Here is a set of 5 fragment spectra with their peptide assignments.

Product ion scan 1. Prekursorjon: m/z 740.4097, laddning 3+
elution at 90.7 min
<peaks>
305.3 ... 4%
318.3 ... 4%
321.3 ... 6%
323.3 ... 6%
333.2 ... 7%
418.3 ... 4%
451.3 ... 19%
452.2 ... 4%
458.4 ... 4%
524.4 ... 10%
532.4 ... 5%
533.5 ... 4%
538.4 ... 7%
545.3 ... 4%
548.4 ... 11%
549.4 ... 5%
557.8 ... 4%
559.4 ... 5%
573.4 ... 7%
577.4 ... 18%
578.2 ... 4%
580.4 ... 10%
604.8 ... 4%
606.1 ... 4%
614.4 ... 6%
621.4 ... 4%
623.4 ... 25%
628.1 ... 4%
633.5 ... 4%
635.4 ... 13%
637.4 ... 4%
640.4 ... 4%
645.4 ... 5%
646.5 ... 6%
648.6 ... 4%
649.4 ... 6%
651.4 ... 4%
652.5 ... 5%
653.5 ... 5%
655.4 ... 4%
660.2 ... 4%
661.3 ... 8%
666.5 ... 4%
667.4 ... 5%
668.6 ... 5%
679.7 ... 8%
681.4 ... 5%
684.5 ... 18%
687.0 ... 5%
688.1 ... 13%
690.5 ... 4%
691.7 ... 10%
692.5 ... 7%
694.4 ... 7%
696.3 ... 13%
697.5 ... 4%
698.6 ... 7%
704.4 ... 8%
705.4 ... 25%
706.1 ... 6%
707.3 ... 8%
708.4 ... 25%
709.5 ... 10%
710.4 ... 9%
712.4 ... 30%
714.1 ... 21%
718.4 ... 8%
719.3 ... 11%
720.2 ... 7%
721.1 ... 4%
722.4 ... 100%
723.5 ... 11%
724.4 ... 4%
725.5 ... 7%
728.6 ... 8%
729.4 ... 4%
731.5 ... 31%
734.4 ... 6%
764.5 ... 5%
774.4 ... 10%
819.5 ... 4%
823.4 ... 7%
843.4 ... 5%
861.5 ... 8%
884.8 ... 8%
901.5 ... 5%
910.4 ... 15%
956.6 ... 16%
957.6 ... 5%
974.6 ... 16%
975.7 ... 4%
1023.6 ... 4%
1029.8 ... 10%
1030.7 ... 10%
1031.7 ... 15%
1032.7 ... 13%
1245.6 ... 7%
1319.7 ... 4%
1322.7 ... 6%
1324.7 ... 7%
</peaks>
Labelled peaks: 451.3 y1 | 452.2 y1 13C | 524.4 y6(2+) | 532.4 b2 | 580.4 y2 | 623.4 y8(2+) | 645.4 b3 | 708.4 y3 | 709.5 y3 13C | 774.4 b4 | 823.4 y4 | 843.4 b5-H2O | 861.5 b5 | 884.8 b13(2+) | 910.4 y5 | 956.6 b6-H2O | 974.6 b6 | 975.7 b6 13C | 1245.6 y8
Match: (+304.21)-NLLESIPTHSDQEK(+304.21)
Assignment confidence: 0.98

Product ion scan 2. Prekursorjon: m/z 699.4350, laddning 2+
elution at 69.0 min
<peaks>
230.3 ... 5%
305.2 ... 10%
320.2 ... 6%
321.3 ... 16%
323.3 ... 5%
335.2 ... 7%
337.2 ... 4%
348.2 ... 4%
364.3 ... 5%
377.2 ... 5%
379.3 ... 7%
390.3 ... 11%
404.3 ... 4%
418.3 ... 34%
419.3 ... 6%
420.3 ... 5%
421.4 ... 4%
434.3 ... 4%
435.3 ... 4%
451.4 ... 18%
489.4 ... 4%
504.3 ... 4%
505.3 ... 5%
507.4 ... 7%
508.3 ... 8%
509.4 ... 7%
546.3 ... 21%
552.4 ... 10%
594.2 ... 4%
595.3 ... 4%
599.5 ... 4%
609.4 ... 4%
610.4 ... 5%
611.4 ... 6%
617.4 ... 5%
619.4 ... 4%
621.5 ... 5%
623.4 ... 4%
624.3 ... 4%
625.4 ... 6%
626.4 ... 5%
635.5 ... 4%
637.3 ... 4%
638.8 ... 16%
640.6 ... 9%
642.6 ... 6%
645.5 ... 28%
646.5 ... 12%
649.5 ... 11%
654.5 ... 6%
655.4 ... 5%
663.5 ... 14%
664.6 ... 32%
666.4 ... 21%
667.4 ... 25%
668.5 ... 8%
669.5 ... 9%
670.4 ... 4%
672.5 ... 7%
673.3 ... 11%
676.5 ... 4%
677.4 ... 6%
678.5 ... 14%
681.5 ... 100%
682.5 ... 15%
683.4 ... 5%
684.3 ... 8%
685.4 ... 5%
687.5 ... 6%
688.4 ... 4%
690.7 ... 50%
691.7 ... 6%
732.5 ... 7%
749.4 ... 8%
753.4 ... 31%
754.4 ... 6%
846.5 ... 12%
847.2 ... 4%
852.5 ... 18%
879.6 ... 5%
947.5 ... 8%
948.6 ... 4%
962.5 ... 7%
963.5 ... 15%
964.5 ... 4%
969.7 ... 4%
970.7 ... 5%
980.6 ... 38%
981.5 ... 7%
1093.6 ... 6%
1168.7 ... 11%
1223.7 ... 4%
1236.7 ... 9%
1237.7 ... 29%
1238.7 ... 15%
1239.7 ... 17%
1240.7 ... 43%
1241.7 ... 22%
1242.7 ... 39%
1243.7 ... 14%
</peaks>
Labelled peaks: 377.2 y4(2+) | 390.3 a1 | 418.3 b1 | 419.3 b1 13C | 434.3 y1-NH3 | 451.4 y1 | 546.3 b2 | 552.4 y2 | 617.4 a3 | 645.5 b3 | 646.5 b3 13C | 649.5 y3-NH3 | 666.4 y3 | 690.7 precursor-H2O(2+) | 732.5 b4 | 753.4 y4 | 754.4 y4 13C | 846.5 b5 | 852.5 y5 | 947.5 b6 | 948.6 b6 13C | 962.5 y6-H2O | 963.5 y6-NH3 | 964.5 y6-NH3 13C | 980.6 y6 | 981.5 y6 13C
Match: (+304.21)-IQVSNTK(+304.21)
Assignment confidence: 0.99

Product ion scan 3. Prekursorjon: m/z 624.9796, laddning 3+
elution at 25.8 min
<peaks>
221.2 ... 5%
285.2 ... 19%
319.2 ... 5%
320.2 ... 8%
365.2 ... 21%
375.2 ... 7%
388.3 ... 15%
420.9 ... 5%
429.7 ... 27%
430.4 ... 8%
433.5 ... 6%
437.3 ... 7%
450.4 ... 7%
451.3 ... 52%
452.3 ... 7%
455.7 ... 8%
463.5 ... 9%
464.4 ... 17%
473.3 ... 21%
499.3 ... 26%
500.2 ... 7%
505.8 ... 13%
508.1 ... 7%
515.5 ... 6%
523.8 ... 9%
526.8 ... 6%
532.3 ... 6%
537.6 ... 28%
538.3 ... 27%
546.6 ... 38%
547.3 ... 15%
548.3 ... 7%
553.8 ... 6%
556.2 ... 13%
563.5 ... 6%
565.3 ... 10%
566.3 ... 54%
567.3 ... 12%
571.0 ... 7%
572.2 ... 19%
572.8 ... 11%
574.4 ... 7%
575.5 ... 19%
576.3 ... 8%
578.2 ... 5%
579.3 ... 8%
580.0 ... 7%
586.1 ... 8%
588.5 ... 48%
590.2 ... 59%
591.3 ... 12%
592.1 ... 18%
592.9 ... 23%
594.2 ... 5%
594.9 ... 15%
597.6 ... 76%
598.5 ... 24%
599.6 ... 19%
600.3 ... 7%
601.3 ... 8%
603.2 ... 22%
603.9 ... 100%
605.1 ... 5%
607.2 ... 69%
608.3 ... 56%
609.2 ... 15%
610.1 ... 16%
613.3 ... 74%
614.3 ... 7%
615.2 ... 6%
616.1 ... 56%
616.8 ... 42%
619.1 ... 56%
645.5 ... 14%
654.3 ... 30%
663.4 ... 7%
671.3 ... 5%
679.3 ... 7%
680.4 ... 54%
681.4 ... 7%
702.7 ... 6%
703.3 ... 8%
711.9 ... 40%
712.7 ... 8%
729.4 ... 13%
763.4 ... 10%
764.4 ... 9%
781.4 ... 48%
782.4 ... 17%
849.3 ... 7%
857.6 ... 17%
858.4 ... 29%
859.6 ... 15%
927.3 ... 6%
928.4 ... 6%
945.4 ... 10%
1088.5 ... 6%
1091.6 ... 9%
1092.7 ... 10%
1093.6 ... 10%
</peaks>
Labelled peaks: 365.2 b4(2+) | 429.7 b5(2+) | 451.3 y1 | 452.3 y1 13C | 464.4 b6-H2O(2+) | 473.3 b6(2+) | 499.3 b2 | 500.2 b2 13C | 546.6 b7(2+) | 566.3 y2 | 567.3 y2 13C | 572.8 y7(2+) | 588.5 b8-H2O(2+) | 597.6 b8(2+) | 619.1 precursor-H2O(3+) | 645.5 b9-H2O(2+) | 654.3 b9(2+) | 663.4 y3-NH3 | 680.4 y3 | 681.4 y3 13C | 711.9 b10(2+) | 729.4 b4 | 763.4 y4-H2O | 781.4 y4 | 782.4 y4 13C | 858.4 b5 | 859.6 b5 13C | 945.4 b6
Match: (+304.21)-GHTEESM(+15.99)TNDK(+304.21)
Assignment confidence: 0.99

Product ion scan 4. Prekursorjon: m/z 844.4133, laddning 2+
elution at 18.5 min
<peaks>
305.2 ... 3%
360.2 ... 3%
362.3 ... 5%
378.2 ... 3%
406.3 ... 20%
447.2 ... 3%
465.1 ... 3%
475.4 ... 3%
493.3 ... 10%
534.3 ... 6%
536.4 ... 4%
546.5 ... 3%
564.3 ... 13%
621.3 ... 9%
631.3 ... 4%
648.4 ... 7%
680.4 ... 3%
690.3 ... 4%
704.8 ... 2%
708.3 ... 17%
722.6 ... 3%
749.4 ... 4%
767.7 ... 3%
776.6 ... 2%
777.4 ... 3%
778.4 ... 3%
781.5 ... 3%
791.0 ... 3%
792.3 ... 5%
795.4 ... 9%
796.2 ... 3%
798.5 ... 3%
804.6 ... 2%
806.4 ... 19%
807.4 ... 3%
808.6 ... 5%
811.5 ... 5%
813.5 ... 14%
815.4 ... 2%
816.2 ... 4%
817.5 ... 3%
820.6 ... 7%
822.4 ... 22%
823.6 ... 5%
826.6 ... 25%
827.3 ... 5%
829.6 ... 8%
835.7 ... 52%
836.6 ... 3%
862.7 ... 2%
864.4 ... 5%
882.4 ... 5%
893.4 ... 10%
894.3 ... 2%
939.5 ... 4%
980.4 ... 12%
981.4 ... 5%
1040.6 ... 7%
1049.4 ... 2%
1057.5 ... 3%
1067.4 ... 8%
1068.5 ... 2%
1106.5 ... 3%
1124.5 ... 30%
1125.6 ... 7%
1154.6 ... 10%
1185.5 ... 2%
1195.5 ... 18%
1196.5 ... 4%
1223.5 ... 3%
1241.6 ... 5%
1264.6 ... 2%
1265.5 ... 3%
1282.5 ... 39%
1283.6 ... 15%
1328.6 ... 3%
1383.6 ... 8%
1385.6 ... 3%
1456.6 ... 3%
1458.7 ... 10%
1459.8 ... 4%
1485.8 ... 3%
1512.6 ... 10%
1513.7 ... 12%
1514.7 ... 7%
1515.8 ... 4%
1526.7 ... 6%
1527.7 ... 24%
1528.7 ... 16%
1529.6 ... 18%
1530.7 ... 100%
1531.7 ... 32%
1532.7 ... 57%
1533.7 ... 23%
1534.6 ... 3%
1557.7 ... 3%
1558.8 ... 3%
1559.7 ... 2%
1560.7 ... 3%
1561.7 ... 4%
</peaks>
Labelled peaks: 360.2 y3 | 378.2 a1 | 406.3 b1 | 447.2 y4 | 475.4 b2-H2O | 493.3 b2 | 534.3 y5 | 536.4 a3 | 546.5 b3-H2O | 564.3 b3 | 621.3 b4 | 631.3 y6-NH3 | 648.4 y6 | 680.4 a5 | 690.3 b5-H2O | 708.3 b5 | 749.4 y7 | 777.4 b6-H2O | 795.4 b6 | 796.2 b6 13C | 806.4 y8 | 807.4 y8 13C | 835.7 precursor-H2O(2+) | 864.4 b7-H2O | 882.4 b7 | 893.4 y9 | 894.3 y9 13C | 939.5 b8 | 980.4 y10 | 981.4 y10 13C | 1040.6 b9 | 1049.4 y11-H2O | 1067.4 y11 | 1068.5 y11 13C | 1106.5 y12-H2O | 1124.5 y12 | 1125.6 y12 13C | 1154.6 b10 | 1195.5 y13 | 1196.5 y13 13C | 1223.5 b11-H2O | 1241.6 b11 | 1264.6 y14-H2O | 1265.5 y14-NH3 | 1282.5 y14 | 1283.6 y14 13C | 1328.6 b12 | 1385.6 b13 | 1485.8 a14 | 1513.7 b14 | 1514.7 b14 13C
Match: (+304.21)-TSAGSSSGTNSSGQR
Assignment confidence: 0.99

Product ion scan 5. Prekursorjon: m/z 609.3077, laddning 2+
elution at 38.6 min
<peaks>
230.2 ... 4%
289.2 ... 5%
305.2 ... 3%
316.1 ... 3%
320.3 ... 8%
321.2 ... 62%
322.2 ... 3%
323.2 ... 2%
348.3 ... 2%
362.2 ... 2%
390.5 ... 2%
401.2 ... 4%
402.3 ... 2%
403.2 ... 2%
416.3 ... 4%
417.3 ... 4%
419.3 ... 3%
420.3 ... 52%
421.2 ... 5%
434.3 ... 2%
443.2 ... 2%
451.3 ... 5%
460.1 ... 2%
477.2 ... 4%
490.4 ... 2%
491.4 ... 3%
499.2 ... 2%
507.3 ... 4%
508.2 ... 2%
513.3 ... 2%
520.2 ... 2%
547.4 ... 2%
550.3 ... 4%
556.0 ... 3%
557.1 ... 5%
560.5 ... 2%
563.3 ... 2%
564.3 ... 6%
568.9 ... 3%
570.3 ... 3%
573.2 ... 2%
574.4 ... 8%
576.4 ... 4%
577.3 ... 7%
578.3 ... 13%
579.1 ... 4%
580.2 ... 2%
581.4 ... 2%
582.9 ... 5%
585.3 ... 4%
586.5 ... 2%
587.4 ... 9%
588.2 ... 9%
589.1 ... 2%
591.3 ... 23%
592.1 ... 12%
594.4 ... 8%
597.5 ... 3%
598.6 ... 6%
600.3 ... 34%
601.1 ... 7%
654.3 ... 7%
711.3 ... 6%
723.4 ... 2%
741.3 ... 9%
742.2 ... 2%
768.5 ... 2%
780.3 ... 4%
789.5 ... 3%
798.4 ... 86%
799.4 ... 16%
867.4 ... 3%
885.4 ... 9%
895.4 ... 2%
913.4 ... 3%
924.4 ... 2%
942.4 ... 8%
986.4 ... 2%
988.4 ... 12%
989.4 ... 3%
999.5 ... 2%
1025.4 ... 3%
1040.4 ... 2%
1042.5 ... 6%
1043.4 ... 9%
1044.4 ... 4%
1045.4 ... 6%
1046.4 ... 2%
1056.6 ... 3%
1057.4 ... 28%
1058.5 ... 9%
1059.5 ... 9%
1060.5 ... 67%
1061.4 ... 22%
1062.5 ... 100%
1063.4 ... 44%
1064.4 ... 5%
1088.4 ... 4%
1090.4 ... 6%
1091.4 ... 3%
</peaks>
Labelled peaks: 316.1 y3-NH3 | 420.3 b1 or y4 | 460.1 y5-NH3 | 477.2 y5 | 507.3 b2 | 564.3 y6 | 600.3 precursor-H2O(2+) | 654.3 b3 | 711.3 y7 | 723.4 b4-H2O | 741.3 b4 | 742.2 b4 13C | 798.4 y8 | 799.4 y8 13C | 867.4 b6-H2O | 885.4 b6 | 924.4 b7-H2O | 942.4 b7 | 1025.4 b8-H2O | 1043.4 b8 | 1044.4 b8 13C
Match: (+304.21)-DSFSGSGTR
Assignment confidence: 0.99

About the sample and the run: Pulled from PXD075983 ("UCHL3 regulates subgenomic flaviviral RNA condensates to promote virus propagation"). The sample was taken from Homo sapiens. Biotin-labelled proteins captured on streptavidin magnetic beads, eluted by boiling, digested, TMT labelled, peptides fractionated; LC-MS/MS on Q Exactive Orbitrap. Recorded for this sample: strain: HEK293; material: streptavidin pulldown of cell lysate; extract: biotinylated proteins (BASU proximity labelling, streptavidin enrichment); mixed conditions: ZIKV sfRNA-BoxB or control RNA motif, Zika virus or mock infection. Proteins were cut into peptides with trypsin. Tandem mass spectra were obtained on Q Exactive HF by means of CID fragmentation. Fragment tolerance: 0.5 m/z.